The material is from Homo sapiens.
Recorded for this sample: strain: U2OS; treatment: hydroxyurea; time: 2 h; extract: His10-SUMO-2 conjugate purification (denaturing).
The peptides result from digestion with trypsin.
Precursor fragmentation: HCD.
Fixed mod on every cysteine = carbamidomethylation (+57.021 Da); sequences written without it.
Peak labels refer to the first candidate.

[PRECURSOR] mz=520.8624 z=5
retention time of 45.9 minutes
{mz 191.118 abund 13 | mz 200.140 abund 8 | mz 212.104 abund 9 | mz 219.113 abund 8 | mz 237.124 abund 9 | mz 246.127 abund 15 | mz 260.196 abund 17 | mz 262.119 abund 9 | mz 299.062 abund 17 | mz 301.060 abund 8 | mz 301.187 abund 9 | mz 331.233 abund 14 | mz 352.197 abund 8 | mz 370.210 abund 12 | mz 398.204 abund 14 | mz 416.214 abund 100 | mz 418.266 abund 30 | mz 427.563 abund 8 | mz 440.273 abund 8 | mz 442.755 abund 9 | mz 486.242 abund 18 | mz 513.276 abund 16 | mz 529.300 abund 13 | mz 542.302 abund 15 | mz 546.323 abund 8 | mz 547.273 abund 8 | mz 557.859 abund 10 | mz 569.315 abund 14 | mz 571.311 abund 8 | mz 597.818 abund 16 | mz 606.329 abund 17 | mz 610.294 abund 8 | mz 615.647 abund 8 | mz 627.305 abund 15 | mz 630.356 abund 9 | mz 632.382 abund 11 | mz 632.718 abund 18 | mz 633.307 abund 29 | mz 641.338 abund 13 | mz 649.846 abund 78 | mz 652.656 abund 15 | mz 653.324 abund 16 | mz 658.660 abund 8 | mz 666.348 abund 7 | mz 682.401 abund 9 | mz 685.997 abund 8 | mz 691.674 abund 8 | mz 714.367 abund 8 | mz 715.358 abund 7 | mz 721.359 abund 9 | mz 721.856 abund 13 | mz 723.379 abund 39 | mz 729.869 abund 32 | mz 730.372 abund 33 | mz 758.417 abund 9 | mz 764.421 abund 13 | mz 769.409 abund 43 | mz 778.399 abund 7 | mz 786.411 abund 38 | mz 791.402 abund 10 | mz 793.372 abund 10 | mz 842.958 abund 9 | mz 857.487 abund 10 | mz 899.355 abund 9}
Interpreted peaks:
- 200.140: b2
- 212.104: internal-PN
- 260.196: y2
- 301.187: b3
- 331.233: y3
- 398.204: b4-H2O
- 416.214: b4
- 418.266: y4
- 529.300: y5-NH3
- 546.323: y5
- 615.647: y15^3
- 627.305: b6
- 641.338: y11-NH3^2
- 649.846: y11^2
- 658.660: y16^3
- 721.359: y12-NH3^2
- 721.856: y12-NH3^2 13C
- 729.869: y12^2
- 730.372: y12^2 13C
- 786.411: y13^2
- 842.958: y14^2
- 899.355: b8-NH3
Best candidate: KATDPNECIICHRVLSCQSALK
Posterior probability: 99%
Mods: only the fixed ones
Theoretical neutral mass: 2599.2669 Da
Backbone bonds with an ion: 13 of 21
Neutral mass: 2599.276 Da